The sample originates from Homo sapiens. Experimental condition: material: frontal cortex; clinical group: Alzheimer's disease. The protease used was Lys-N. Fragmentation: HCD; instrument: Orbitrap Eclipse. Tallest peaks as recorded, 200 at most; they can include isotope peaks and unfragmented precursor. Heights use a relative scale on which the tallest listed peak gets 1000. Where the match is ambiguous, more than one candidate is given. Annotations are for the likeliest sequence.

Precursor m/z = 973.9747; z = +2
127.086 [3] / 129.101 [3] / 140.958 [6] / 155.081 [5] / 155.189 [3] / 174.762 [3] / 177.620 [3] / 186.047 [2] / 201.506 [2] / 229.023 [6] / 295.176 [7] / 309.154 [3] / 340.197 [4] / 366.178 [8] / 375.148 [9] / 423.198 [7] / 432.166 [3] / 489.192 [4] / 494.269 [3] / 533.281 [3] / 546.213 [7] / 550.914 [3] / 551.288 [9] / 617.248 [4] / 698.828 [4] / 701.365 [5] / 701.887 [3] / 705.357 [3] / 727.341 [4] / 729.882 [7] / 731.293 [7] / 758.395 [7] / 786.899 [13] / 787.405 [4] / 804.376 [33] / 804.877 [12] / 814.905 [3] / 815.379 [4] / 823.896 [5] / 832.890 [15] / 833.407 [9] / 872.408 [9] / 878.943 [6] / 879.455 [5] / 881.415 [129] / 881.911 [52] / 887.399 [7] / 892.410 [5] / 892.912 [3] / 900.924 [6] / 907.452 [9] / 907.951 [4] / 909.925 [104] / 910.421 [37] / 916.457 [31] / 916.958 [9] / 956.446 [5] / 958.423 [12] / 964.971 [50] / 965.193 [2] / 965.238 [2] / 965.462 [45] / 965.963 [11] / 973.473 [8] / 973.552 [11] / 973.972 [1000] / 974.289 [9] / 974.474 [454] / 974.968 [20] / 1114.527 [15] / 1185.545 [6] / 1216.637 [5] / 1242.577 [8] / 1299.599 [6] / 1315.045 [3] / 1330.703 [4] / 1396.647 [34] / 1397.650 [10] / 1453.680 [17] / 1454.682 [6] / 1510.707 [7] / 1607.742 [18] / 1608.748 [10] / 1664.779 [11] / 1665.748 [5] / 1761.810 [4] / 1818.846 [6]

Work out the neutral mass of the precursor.
1945.935 Da, which is the difference m/z − 1.00728 multiplied by 2.

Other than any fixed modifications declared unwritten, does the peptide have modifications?
Negative.

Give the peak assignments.
ion	m/z
y4	375.148
y5 +G	432.166
y6 +G	489.192
y7 +G	546.213
y8 +A	617.248
y10 +GG	731.293
y11 +R	887.399
y12 +A	958.423
y14 +GV	1114.527
y15 +A	1185.545
y16 +G	1242.577
y17 +G	1299.599
y18 +P	1396.647
y18²⁺	698.828
y19 +G	1453.680
y19²⁺	727.341
y20 +G	1510.707
y21 +P	1607.742
y21²⁺	804.376
y22 +G	1664.779
y22²⁺	832.890
y23 +P	1761.810
y23²⁺	881.415
y24 +G	1818.846
y24²⁺	909.925
b4	340.197
b6 +PG	494.269
b7 +G	551.288
b9 +PG	705.357
b11 +GA	833.407
b15	1216.637
b17 +GG	1330.703
b18²⁺ +A	701.365
b19²⁺ +G	729.882
b20²⁺ +G	758.395
b21²⁺ +G	786.899
b23²⁺ +PS	878.943
b24²⁺ +G	907.452
y22-H2O²⁺	823.896
y23-H2O²⁺	872.408
y24-H2O²⁺	900.924
b7-H2O	533.281
prec-H2O²⁺	964.971
prec²⁺	973.972
GP-CO internal	127.086
GP internal	155.081
GPGP internal	309.154
PGPGG internal	366.178
PGGPGG internal	423.198
b21²⁺ M+1	787.405
y21²⁺ M+1	804.877
y23²⁺ M+1	881.911
b24²⁺ M+1	907.951
y24²⁺ M+1	910.421
prec²⁺ M+1	974.474
prec²⁺ M+2	974.968
y18 M+1	1397.650
y19 M+1	1454.682
y21 M+1	1608.748

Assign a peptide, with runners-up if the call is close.
KGPGPGGPGGAGVARGGAGGGPSGD
Confidence: 0.99
Alternatives: none found

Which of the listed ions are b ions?
b4, b6, b7, b9, b11, b15, b17, b18, b19, b20, b21, b23 and b24.

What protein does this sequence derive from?
Neurogranin (NRGN, Q92686), residues 54 to 78.

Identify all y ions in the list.
y4, y5, y6, y7, y8, y10, y11, y12, y14, y15, y16, y17, y18, y19, y20, y21, y22, y23 and y24.

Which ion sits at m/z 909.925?
At m/z 909.925 the ion is y24²⁺, which denotes the last 24 residues (GPGPGGPGGAGVARGGAGGGPSGD), charge 2+.